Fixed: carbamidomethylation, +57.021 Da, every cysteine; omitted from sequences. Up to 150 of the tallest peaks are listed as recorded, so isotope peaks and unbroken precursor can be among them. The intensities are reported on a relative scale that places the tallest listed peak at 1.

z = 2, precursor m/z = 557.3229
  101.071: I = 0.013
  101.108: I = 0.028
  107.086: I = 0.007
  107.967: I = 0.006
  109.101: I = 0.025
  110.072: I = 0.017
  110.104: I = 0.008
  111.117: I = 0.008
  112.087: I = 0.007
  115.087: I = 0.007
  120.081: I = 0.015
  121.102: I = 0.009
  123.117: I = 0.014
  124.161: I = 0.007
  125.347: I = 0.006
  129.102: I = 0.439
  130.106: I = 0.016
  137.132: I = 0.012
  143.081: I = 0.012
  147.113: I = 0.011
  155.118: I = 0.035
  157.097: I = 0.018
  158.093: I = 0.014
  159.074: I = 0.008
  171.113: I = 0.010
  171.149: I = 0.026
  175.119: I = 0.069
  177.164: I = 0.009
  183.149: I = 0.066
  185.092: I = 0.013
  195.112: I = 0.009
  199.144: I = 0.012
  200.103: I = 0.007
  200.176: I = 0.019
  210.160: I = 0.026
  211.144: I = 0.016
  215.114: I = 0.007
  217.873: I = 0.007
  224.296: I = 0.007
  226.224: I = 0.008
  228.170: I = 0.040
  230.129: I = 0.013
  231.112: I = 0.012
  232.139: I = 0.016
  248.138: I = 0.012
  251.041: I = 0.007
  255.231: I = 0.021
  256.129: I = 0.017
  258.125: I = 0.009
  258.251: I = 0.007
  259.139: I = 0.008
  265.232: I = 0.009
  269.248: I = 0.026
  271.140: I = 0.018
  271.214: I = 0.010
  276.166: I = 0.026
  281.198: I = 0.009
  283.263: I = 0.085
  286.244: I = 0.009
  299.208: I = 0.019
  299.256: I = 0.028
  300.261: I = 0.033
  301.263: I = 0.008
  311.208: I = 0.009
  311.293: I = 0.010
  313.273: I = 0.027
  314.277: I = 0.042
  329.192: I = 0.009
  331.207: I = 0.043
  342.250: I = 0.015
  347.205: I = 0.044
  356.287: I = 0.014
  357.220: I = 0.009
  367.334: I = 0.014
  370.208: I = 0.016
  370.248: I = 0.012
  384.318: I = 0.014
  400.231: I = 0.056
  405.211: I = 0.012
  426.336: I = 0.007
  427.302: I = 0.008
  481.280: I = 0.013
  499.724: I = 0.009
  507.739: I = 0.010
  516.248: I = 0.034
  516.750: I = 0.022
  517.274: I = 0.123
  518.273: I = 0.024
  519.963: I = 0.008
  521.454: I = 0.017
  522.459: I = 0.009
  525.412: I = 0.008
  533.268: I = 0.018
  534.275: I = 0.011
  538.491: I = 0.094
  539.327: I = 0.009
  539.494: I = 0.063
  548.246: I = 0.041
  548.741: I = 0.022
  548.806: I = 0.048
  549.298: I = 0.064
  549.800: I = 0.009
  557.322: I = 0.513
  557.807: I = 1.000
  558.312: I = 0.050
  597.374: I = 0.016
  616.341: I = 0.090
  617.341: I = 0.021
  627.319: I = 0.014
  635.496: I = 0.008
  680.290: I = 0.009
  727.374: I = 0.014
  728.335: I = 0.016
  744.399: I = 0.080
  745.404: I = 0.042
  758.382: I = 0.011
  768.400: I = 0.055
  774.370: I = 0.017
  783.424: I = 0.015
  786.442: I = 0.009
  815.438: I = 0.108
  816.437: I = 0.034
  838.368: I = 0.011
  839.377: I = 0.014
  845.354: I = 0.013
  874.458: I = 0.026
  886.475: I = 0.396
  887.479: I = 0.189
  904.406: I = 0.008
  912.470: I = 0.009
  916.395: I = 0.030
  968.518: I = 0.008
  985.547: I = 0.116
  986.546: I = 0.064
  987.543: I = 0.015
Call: KVAAQVGEVGR
Estimated confidence: almost certain
Modifications: none
Formula: C47H84N16O15
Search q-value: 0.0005
Protein match: YbaK / prolyl-tRNA synthetases associated domain protein (C7S16_3213, A0AAW9D531)
Protein positions: 83-93
Organism: Burkholderia thailandensis
Measured neutral mass: 1112.631 Da
Marked peaks: 101.071: imm Q; 101.108: a1; 112.087: imm R-NH3; 115.087: int. AA-CO; 129.102: int. VG-CO; 130.106: int. VG-CO 13C; 143.081: int. AA; 157.097: int. VG; 158.093: y1-NH3; 171.113: int. VA; 175.119: y1; 200.103: int. AQ; 200.176: a2; 210.160: b2-H2O; 211.144: b2-NH3; 215.114: y2-NH3; 228.170: b2; 232.139: y2; 259.139: y5++; 271.140: int. AAQ; 271.214: a3; 281.198: b3-H2O; 299.208: b3; 331.207: y3; 342.250: a4; 370.208: int. VAAQ; 370.248: b4; 481.280: b5-NH3; 517.274: y5; 518.273: y5 13C; 548.806: prec-NH3++; 557.322: prec++; 597.374: b6; 616.341: y6; 617.341: y6 13C; 727.374: y7-NH3; 744.399: y7; 745.404: y7 13C; 783.424: b8; 815.438: y8; 816.437: y8 13C; 886.475: y9; 887.479: y9 13C; 968.518: y10-NH3; 985.547: y10; 986.546: y10 13C; 987.543: y10 13C2

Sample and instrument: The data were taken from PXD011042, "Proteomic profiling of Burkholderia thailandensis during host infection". Species listed for the study: Homo sapiens and Burkholderia thailandensis. Sample conditions: extract: total lysate (input); fraction: gel band 9. Proteins were cut into peptides with trypsin. The measurements were made on Q Exactive.